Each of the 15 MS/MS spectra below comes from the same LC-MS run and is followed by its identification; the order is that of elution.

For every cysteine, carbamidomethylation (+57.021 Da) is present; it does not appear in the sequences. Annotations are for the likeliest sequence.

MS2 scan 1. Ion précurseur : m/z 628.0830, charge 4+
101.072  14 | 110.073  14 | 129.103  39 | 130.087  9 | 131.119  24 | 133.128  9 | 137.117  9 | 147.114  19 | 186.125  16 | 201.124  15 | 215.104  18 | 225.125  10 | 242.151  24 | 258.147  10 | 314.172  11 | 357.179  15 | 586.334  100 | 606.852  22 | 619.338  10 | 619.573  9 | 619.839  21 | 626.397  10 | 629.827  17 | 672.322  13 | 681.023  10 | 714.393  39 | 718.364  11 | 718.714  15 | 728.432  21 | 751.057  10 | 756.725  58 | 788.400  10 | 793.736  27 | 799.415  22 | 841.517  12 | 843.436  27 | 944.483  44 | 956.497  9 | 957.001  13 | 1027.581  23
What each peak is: imm(Q) (101.072), imm(H) (110.073), y1-H2O (129.103), y1-NH3 (130.087), y1 (147.114), b2-NH3 (225.125), b2 (242.151), y2-H2O (258.147), b3 (357.179), b13++ (718.364), y20+++ (756.725), b21+++ (788.400), y14++ (799.415), y17++ (956.497), y17++ isotope (957.001)
Proposed sequence: LQDLQGEKDALHSEKQQIATEK - very likely, 90%
Molecular formula: C106H177N31O39 | Calculated mass: 2508.2820 Da | Source protein: Protein diaphanous homolog 1 (DIAPH1, O60610)

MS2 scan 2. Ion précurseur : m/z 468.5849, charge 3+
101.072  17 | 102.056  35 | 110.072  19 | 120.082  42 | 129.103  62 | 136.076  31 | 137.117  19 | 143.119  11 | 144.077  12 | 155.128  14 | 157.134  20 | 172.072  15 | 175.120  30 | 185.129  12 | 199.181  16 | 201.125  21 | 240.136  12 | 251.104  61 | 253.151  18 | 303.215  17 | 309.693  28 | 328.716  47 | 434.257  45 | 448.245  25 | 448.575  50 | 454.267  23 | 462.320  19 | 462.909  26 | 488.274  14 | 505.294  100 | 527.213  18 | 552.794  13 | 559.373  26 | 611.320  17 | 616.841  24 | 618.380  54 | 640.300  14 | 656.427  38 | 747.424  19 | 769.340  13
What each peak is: imm(Q) (101.072), imm(E) (102.056), a1 (144.077), int(LA-CO) (157.134), b1 (172.072), y1 (175.120), int(LA) (185.129), y4++ (253.151), y2 (303.215), y5++ (309.693), y3 (434.257), p-NH3+++ (462.909), y8++ (488.274), y4 (505.294), b4-NH3 (527.213), y9++ (552.794), y10++ (616.841), y5 (618.380), b5-NH3 (640.300), y6 (747.424), b6-NH3 (769.340)
Proposed sequence: [Carbamyl]-QKEDLELAMKR - near certain, 99%
Molecular formula: C58H102N18O20S | Calculated mass: 1402.7238 Da | Source protein: Serine/threonine-protein kinase 10 (STK10, O94804)

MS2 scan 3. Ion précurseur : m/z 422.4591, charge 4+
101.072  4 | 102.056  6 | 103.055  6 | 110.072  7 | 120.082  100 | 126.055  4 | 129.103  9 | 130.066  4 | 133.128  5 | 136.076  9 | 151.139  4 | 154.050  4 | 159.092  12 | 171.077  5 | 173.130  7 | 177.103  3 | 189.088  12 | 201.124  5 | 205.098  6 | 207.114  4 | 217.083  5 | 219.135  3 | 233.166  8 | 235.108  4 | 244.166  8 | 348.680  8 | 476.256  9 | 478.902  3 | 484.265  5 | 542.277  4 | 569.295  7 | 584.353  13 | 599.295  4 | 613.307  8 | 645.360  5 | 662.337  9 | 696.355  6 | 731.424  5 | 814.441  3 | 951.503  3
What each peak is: imm(Q) (101.072), imm(E) (102.056), imm(H) (110.072), imm(F) (120.082), y1-H2O (129.103), imm(W) (159.092), int(SE-CO) (189.088), a2 (207.114), int(SE) (217.083), b2 (235.108), y2 (244.166), y8++ (476.256), y9++ (569.295), y10++ (662.337), y7 (814.441), y8 (951.503)
Proposed sequence: FSEWWHEAQKNPK - near certain, 99%
Molecular formula: C79H107N21O21 | Calculated mass: 1685.7950 Da | Source protein: DNA excision repair protein ERCC-5 (ERCC5, P28715)

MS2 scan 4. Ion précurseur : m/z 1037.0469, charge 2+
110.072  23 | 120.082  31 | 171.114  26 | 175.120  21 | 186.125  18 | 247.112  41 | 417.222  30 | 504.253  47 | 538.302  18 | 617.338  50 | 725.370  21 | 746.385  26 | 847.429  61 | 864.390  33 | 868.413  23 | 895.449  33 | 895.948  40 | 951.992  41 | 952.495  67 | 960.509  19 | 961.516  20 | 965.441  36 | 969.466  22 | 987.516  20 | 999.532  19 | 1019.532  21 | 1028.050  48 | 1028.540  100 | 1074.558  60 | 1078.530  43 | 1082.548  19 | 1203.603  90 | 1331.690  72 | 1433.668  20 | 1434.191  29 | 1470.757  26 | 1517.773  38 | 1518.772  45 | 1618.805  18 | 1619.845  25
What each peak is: b2 (171.114), y1 (175.120), y4 (417.222), y5 (504.253), b6-H2O (538.302), y6 (617.338), b7-NH3 (725.370), y7 (746.385), y8 (847.429), y16++ (895.449), y16++ isotope (895.948), y17++ (951.992), y17++ isotope (952.495), y9 (960.509), y9 isotope (961.516), y18++ (987.516), b9 (999.532), p-H2O++ (1028.050), p-NH3++ (1028.540), y10 (1074.558), y11 (1203.603), y12 (1331.690), y13 (1517.773), y13 isotope (1518.772), y14 (1618.805)
Proposed sequence: VALGNTWKENLTELSGGQR - near certain, 99%
Molecular formula: C89H145N27O30 | Calculated mass: 2072.0651 Da | Source protein: Structural maintenance of chromosomes protein 2 (SMC2, O95347)

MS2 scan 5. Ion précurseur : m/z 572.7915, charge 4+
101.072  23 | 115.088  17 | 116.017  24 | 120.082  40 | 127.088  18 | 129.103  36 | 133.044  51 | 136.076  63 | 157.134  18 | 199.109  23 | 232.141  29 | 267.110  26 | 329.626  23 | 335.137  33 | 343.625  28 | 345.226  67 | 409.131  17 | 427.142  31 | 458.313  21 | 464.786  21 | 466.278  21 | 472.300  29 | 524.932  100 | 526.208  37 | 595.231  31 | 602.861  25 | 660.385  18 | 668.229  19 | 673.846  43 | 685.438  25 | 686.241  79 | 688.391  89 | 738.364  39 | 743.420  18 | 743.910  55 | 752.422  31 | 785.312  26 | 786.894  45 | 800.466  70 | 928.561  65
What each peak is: imm(Q) (101.072), imm(C(cam)) (133.044), imm(Y) (136.076), y2 (232.141), b2 (267.110), int(GNY) (335.137), b5++ (343.625), y3 (345.226), b3-H2O (409.131), b3 (427.142), y4 (458.313), y8++ (464.786), b4 (526.208), y10++ (602.861), b5-H2O (668.229), y6 (685.438), b5 (686.241), y12++ (688.391), y13-H2O++ (743.420), y13-NH3++ (743.910), y13++ (752.422), b6 (785.312), y7 (800.466), y8 (928.561)
Proposed sequence: EHCVCVQGNYIKDLNILGR - near certain, 99%
Molecular formula: C97H158N30O30S2 | Calculated mass: 2287.1202 Da | Source protein: CTD small phosphatase-like protein 2 (CTDSPL2, Q05D32)

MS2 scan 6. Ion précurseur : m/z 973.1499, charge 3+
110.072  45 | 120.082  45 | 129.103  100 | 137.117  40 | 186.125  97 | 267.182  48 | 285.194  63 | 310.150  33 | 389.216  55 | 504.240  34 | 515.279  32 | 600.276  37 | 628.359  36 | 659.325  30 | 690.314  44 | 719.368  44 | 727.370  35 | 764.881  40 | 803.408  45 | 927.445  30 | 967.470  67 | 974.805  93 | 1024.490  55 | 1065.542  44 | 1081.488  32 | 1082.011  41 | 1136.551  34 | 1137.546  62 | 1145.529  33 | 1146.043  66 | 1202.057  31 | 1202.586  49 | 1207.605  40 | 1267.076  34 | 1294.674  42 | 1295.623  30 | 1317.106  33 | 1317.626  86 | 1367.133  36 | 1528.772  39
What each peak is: imm(H) (110.072), y1-H2O (129.103), b2 (186.125), b3-H2O (267.182), b3 (285.194), y4 (389.216), y5 (504.240), b5 (515.279), b6 (628.359), y6 (690.314), y14++ (764.881), y7 (803.408), p-NH3+++ (967.470), y9 (1065.542), y20++ (1081.488), y21++ (1145.529), y22++ (1202.057), y11 (1207.605), y24++ (1317.106), y14 (1528.772)
Proposed sequence: GKVTEIQDWSASSPHSAAYVLWDNGAK - very likely, 90%
Molecular formula: C130H193N35O42 | Calculated mass: 2916.4042 Da | Source protein: E3 ubiquitin-protein ligase MIB1 (MIB1, Q86YT6)

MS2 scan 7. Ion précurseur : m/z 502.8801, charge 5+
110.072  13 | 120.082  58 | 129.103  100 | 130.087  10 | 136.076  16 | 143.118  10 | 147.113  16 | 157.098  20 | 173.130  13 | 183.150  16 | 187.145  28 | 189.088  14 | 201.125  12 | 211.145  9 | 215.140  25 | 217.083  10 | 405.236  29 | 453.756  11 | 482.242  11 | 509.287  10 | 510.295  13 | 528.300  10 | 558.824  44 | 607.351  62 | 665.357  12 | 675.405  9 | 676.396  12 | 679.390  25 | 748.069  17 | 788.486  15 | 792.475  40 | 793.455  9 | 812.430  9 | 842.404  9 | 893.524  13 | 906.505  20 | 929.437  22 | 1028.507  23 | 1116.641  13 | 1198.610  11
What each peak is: imm(H) (110.072), a2 (129.103), y1-NH3 (130.087), y1 (147.113), b2 (157.098), int(IS-CO) (173.130), int(PI-CO) (183.150), int(SE-CO) (189.088), int(IS) (201.125), int(PI) (211.145), int(SE) (217.083), y10+++ (405.236), y7++ (453.756), y8++ (510.295), y4 (528.300), y9++ (558.824), y10++ (607.351), y5 (665.357), y7 (906.505), y9 (1116.641), b11 (1198.610)
Proposed sequence: GVISEQGLREEVPPILQHHMLK - very likely, 90%
Molecular formula: C111H184N32O32S | Calculated mass: 2509.3475 Da | Source protein: Nucleolar pre-ribosomal-associated protein 1 (URB1, O60287)

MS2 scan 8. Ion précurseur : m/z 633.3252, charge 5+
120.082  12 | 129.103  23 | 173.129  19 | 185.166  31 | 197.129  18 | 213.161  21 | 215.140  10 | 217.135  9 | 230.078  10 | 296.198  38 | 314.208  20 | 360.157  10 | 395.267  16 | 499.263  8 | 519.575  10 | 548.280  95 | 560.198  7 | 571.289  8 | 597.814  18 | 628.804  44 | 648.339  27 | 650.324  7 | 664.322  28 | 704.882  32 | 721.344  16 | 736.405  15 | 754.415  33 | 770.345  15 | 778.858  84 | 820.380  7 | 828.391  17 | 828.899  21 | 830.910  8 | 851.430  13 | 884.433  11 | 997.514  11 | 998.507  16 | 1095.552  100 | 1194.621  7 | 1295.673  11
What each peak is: imm(F) (120.082), y1-H2O (129.103), int(VL-CO) (185.166), int(VP) (197.129), int(VL) (213.161), int(IT) (215.140), int(ND) (230.078), int(VIT-H2O) (296.198), int(VIT) (314.208), int(PFD) (360.157), b9++ (499.263), b15+++ (519.575), y9++ (548.280), b11++ (571.289), y10++ (597.814), b12++ (628.804), y11++ (648.339), b13++ (664.322), y12++ (704.882), b14++ (721.344), y6 (736.405), y13++ (754.415), b15-NH3++ (770.345), b15++ (778.858), b16++ (828.391), b16++ isotope (828.899), y7 (851.430), b8 (884.433), b9 (997.514), y8 (998.507), y9 (1095.552), y10 (1194.621), y11 (1295.673)
Proposed sequence: MKETAHSVLGSDANDVVITVPFDFGEKQK - near certain, 99%
Molecular formula: C139H220N36O46S | Calculated mass: 3161.5703 Da | Source protein: Heat shock 70 kDa protein 14 (HSPA14, Q0VDF9)

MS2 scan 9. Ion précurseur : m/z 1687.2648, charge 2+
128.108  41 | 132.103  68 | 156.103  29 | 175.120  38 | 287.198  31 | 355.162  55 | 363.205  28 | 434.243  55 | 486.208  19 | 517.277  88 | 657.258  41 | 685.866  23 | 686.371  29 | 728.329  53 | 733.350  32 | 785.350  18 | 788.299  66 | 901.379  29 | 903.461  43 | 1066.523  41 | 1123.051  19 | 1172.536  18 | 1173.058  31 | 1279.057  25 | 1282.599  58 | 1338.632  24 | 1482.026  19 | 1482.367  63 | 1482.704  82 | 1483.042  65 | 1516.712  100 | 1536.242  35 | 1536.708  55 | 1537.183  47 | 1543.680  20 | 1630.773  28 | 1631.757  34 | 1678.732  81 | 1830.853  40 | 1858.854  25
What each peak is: y1 (175.120), int(PEQ) (355.162), int(PEQM) (486.208), y4 (517.277), b5 (657.258), int(PEQMLE) (728.329), y6 (733.350), b6 (788.299), b7 (901.379), y8 (903.461), y9 (1066.523), y21++ (1172.536), y11 (1282.599), y13 (1516.712), b13 (1543.680), y14 (1630.773), p-NH3++ (1678.732), y16 (1830.853)
Proposed sequence: [Acetyl]-MEPEQMLEGQTQVAENPHSEYGLTDNVER - very likely, 90%
Molecular formula: C140H217N39O54S2 | Calculated mass: 3372.4874 Da | Source protein: Protein dpy-30 homolog (DPY30, Q9C005)

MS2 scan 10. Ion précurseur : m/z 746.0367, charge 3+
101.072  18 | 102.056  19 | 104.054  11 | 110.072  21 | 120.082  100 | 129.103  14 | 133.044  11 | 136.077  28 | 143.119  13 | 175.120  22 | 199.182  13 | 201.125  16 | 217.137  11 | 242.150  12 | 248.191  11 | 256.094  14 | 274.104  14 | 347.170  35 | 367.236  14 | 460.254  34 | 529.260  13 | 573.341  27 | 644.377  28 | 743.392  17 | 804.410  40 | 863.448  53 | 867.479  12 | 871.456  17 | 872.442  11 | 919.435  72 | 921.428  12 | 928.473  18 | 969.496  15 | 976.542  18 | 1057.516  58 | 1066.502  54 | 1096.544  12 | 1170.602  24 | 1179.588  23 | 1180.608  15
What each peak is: imm(Q) (101.072), imm(E) (102.056), imm(M) (104.054), imm(F) (120.082), imm(C(cam)) (133.044), y1 (175.120), a2 (199.182), y3 (347.170), y4 (460.254), b9++ (529.260), y5 (573.341), y6 (644.377), b6 (743.392), y7 (804.410), b7 (871.456), y8 (919.435), b8 (928.473), b9 (1057.516), y9 (1066.502), b10 (1170.602), y10 (1179.588)
Proposed sequence: LLRDMNQGELFDCALLGDR - near certain, 99%
Molecular formula: C94H154N28O31S2 | Calculated mass: 2235.0776 Da | Source protein: Deubiquitinating protein VCPIP1 (VCPIP1, Q96JH7)

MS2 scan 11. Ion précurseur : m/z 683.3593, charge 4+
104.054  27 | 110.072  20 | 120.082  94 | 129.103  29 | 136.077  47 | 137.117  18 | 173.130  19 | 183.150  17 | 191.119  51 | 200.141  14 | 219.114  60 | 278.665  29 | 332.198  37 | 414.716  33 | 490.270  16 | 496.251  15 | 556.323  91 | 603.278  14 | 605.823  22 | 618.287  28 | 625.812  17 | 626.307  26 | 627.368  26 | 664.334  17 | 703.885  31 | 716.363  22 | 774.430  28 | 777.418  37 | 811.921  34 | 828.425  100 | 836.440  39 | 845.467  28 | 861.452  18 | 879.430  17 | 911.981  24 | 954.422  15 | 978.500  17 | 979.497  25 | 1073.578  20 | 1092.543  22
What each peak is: imm(M) (104.054), imm(H) (110.072), imm(F) (120.082), imm(Y) (136.077), int(AF-CO) (191.119), int(AK) (200.141), int(AF) (219.114), y5++ (278.665), int(IAF) (332.198), b9-H2O++ (496.251), y5 (556.323), y11++ (605.823), b6 (664.334), y13++ (703.885), y7 (774.430), b7 (777.418), y15++ (811.921), y8 (845.467), y16++ (861.452), y17++ (911.981), y10 (1073.578)
Proposed sequence: YAKAETLMTVTDPVHDIAFAPNLGR - near certain, 99%
Molecular formula: C122H192N32O37S | Calculated mass: 2729.3847 Da | Source protein: Nucleoporin SEH1 (SEH1L, Q96EE3)

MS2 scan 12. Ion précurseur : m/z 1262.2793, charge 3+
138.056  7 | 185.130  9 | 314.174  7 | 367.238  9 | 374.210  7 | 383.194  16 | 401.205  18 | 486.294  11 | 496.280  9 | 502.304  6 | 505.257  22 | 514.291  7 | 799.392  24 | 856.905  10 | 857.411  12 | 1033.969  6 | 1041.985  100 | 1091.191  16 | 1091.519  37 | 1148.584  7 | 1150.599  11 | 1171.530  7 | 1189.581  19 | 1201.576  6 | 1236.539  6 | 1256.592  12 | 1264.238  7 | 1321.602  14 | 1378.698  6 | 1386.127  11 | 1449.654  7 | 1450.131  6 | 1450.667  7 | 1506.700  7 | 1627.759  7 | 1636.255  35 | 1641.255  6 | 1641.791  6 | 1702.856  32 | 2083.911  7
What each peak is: b2 (185.130), b3 (314.174), int(IPY) (374.210), b4-H2O (383.194), b4 (401.205), a5 (486.294), b5-H2O (496.280), int(PYLK) (502.304), y4 (505.257), b5 (514.291), y13++ (799.392), y14++ (856.905), y14++ isotope (857.411), y18++ (1041.985), y21++ (1171.530), p-NH3+++ (1256.592), y26++ (1449.654), y29-NH3++ (1627.759), y29++ (1636.255), b16 (1702.856)
Proposed sequence: IAESIPYLKEGIESGDPGTDDGRFYFHLGDAMQR - very likely, 90%
Molecular formula: C167H250N44O55S | Calculated mass: 3783.7839 Da | Source protein: Aspartyl/asparaginyl beta-hydroxylase (ASPH, Q12797)

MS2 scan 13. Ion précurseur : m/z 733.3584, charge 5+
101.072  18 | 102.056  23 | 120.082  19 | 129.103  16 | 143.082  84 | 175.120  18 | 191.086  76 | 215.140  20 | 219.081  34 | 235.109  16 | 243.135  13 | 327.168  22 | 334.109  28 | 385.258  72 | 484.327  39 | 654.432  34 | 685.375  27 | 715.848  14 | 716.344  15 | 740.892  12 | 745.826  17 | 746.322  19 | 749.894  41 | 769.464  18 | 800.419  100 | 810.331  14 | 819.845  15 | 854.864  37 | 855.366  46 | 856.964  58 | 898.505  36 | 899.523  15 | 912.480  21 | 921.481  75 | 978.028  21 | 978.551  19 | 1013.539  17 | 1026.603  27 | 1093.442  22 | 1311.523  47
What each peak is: imm(Q) (101.072), imm(E) (102.056), imm(F) (120.082), y1 (175.120), a2 (191.086), int(LT) (215.140), b2 (219.081), int(LE) (243.135), int(PTQ) (327.168), b3 (334.109), y3 (385.258), y4 (484.327), y6 (654.432), y12++ (685.375), y13-H2O++ (740.892), y13++ (749.894), y7 (769.464), y14++ (800.419), b15++ (854.864), b15++ isotope (855.366), y15++ (856.964), y8 (898.505), y16-H2O++ (912.480), y16++ (921.481), y17++ (978.028), y18++ (1013.539), y9 (1026.603), b11 (1311.523)
Proposed sequence: SMDFEEAERSEPTQALELTEDDIKEDGIVPLR - near certain, 99%
Molecular formula: C155H248N40O60S | Calculated mass: 3661.7305 Da | Source protein: Thioredoxin-like protein 1 (TXNL1, O43396)

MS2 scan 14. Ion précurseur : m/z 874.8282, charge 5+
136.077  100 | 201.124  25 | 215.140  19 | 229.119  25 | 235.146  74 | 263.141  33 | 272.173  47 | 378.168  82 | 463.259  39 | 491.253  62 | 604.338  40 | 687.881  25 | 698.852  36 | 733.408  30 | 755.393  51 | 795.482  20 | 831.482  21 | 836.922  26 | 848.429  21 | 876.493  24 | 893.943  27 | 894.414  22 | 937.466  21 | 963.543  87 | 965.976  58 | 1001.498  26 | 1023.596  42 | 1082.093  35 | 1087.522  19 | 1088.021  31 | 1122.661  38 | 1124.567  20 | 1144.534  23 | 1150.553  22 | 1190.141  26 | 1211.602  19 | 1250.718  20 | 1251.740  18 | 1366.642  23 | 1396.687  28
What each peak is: imm(Y) (136.077), int(LS) (201.124), int(DI) (229.119), a2 (235.146), b2 (263.141), y2 (272.173), b3 (378.168), a4 (463.259), b4 (491.253), b5 (604.338), y12++ (698.852), y6 (733.408), y13++ (755.393), y14++ (836.922), y7 (848.429), y15++ (893.943), y16++ (937.466), y17++ (965.976), y18++ (1001.498), y20++ (1087.522), y20++ isotope (1088.021), y9 (1124.567), y21++ (1144.534), y10 (1211.602), y12 (1396.687)
Proposed sequence: YVDILPYDYNRVELSEINGDAGSNYINASYIDGFKEPR - very likely, 90%
Molecular formula: C196H289N49O65 | Calculated mass: 4369.0815 Da | Source protein: Receptor-type tyrosine-protein phosphatase C (PTPRC, P08575)

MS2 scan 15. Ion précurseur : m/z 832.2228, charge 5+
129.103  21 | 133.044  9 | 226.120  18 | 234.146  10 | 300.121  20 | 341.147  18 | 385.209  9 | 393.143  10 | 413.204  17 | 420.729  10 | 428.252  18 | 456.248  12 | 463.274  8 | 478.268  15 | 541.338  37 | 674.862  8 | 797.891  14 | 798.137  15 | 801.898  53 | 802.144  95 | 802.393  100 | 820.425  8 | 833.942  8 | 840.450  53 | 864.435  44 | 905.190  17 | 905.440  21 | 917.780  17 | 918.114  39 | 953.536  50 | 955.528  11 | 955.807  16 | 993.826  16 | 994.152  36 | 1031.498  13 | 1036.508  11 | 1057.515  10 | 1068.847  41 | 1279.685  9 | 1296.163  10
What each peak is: y1-H2O (129.103), imm(C(cam)) (133.044), y2 (234.146), int(PSD) (300.121), int(PQD) (341.147), int(LPSD) (413.204), b8++ (420.729), b4 (428.252), y4 (478.268), b5 (541.338), y12++ (674.862), y7 (820.425), b8 (840.450), y22+++ (864.435), y23+++ (917.780), y23+++ isotope (918.114), b9 (953.536), y25+++ (993.826), y25+++ isotope (994.152), y18++ (1031.498), y26+++ (1036.508), y27+++ (1068.847)
Proposed sequence: IKDALPSDLPQDLCPLYRPGEWEDLASEKDINPFSK - very likely, 90%
Molecular formula: C186H286N46O60S | Calculated mass: 4156.0463 Da | Source protein: Nuclear receptor coactivator 7 (NCOA7, Q8NI08)

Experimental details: The sample was sourced from Homo sapiens. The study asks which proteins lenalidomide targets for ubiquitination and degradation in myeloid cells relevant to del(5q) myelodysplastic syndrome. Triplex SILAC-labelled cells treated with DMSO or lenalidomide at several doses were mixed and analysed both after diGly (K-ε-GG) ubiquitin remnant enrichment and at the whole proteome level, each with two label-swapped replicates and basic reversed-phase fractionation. Recorded for this sample: extract: whole proteome; method: triplex SILAC (light/medium/heavy), basic reversed-phase fractionation, Q Exactive; silac mix: light DMSO, medium lenalidomide 1 uM, heavy lenalidomide 10 uM; fraction: 15. The proteins underwent trypsin digestion. Fragmentation | HCD.